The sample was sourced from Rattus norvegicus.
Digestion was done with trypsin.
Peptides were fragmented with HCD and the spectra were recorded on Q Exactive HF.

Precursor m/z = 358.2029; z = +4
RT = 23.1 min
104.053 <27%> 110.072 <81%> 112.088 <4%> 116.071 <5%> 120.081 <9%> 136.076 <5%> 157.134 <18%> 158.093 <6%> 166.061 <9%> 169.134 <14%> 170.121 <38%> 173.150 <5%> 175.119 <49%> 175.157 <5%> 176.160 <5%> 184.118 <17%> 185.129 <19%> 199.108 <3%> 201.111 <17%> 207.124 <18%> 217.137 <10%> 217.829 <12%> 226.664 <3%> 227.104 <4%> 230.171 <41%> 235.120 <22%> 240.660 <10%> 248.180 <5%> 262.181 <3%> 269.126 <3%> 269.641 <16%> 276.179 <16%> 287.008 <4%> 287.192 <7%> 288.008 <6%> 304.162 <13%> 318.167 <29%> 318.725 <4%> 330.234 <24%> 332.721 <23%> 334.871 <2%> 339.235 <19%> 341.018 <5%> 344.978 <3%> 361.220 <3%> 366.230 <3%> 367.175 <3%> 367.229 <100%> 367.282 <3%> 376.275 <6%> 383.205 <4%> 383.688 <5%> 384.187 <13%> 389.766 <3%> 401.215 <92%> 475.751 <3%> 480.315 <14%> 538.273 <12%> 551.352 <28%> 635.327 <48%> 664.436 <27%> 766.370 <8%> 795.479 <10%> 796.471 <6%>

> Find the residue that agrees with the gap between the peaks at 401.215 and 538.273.
The distance between the peaks is 137.058, which fits the residue mass of histidine (H), 137.059.

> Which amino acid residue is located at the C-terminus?
R = arginine.

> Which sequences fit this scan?
#1 [TMT6plex]-HLALMPHPER, probability 0.90

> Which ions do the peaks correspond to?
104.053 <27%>[M immonium] 110.072 <81%>[H immonium] 112.088 <4%>[R-NH3 immonium] 116.071 <5%>[unknown] 120.081 <9%>[unknown] 136.076 <5%>[unknown] 157.134 <18%>[int(LA-CO)] 158.093 <6%>[y1-NH3] 166.061 <9%>[unknown] 169.134 <14%>[unknown] 170.121 <38%>[unknown] 173.150 <5%>[unknown] 175.119 <49%>[y1] 175.157 <5%>[unknown] 176.160 <5%>[unknown] 184.118 <17%>[b1^2+] 185.129 <19%>[int(LA)] 199.108 <3%>[int(PE-CO)] 201.111 <17%>[y3^2+] 207.124 <18%>[int(PH-CO)] 217.137 <10%>[unknown] 217.829 <12%>[unknown] 226.664 <3%>[unknown] 227.104 <4%>[int(PE)] 230.171 <41%>[cleaved tag] 235.120 <22%>[int(PH)] 240.660 <10%>[b2^2+] 248.180 <5%>[unknown] 262.181 <3%>[unknown] 269.126 <3%>[unknown] 269.641 <16%>[y4^2+] 276.179 <16%>[b3^2+] 287.008 <4%>[unknown] 287.192 <7%>[unknown] 288.008 <6%>[unknown] 304.162 <13%>[y2] 318.167 <29%>[y5^2+] 318.725 <4%>[unknown] 330.234 <24%>[unknown] 332.721 <23%>[b4^2+] 334.871 <2%>[unknown] 339.235 <19%>[a1] 341.018 <5%>[unknown] 344.978 <3%>[unknown] 361.220 <3%>[unknown] 366.230 <3%>[unknown] 367.175 <3%>[unknown] 367.229 <100%>[b1] 367.282 <3%>[unknown] 376.275 <6%>[unknown] 383.205 <4%>[y3-H2O] 383.688 <5%>[y6^2+] 384.187 <13%>[y3-NH3] 389.766 <3%>[unknown] 401.215 <92%>[y3] 475.751 <3%>[y8^2+] 480.315 <14%>[b2] 538.273 <12%>[y4] 551.352 <28%>[b3] 635.327 <48%>[y5] 664.436 <27%>[b4] 766.370 <8%>[y6] 795.479 <10%>[b5] 796.471 <6%>[unknown]